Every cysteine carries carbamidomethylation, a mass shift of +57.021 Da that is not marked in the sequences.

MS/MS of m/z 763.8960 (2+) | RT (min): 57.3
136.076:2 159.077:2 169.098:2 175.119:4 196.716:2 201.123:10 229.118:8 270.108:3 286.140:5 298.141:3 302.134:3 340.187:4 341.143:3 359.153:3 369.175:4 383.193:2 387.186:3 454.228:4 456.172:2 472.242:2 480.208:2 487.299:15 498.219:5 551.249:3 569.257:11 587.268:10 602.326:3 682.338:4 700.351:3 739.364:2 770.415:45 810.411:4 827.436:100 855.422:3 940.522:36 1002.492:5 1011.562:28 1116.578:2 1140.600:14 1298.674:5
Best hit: DLGTEALGPADAQLR
Certainty: high, 99%
Modifications: none
Calculated monoisotopic mass: 1525.7736 Da
Matched intensity: 88%
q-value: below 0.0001
From protein: Amidohydrolase-related domain-containing protein (SMACR_05765, A0A8S8ZPP5)
Protein's organism: Sordaria macrospora
Measured neutral mass: 1525.777 Da
Matched peaks:
159.077: internal-GT
169.098: internal-PA
175.119: y1
201.123: a2
229.118: b2
286.140: b3
302.134: internal-TEA
341.143: internal-GPAD
369.175: b4-H2O
387.186: b4
487.299: y4
498.219: b5-H2O
569.257: b6-H2O
587.268: b6
602.326: y5
682.338: b7-H2O
700.351: b7
739.364: b8-H2O
770.415: y7
810.411: y8-NH3
827.436: y8
940.522: y9
1011.562: y10
1140.600: y11
1298.674: y13

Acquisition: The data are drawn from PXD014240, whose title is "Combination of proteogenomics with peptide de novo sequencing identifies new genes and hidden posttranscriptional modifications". Material from Sordaria macrospora was analysed. enzyme=trypsin.